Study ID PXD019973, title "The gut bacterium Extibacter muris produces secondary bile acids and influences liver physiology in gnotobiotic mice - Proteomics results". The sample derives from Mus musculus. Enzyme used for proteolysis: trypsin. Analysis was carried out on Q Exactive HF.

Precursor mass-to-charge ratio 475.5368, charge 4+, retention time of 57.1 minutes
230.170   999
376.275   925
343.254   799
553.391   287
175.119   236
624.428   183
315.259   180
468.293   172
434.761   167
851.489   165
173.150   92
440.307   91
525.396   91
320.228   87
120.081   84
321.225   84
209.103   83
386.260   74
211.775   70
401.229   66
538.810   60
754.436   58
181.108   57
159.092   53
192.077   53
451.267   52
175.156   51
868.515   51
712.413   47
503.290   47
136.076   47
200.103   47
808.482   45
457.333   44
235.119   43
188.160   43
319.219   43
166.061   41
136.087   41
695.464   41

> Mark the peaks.
175.119 is y1 | 468.293 is y4 | 868.515 is y7 | 434.761 is y7(2+) | 503.290 is y8(2+) | 538.810 is y9(2+) | 343.254 is b1 | 440.307 is b2 | 553.391 is b3 | 624.428 is b4 | 695.464 is b5 | 451.267 is y4-17 | 754.436 is y6-17 | 851.489 is y7-17 | 315.259 is a1 | 525.396 is a3 | 181.108 is int. AH-28 | 200.103 is int. AQ | 209.103 is int. AH | 235.119 is int. HP | 401.229 is int. PFR | 120.081 is immonium F | 230.170 is cleaved tag

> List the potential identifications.
(tmt)-LPLAAQAHPFRPPVR
Conf.: 0.99
Other possibilities: none in contention

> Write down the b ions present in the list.
b1, b2, b3, b4 and b5.

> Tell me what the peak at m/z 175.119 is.
mz=175.119; ion=y1; description=the last residue (R), charge 1+

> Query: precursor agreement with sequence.
Theoretical m/z = 475.5374, thus error = -1.3 ppm.

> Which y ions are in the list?
y1, y4, y7, y8 and y9.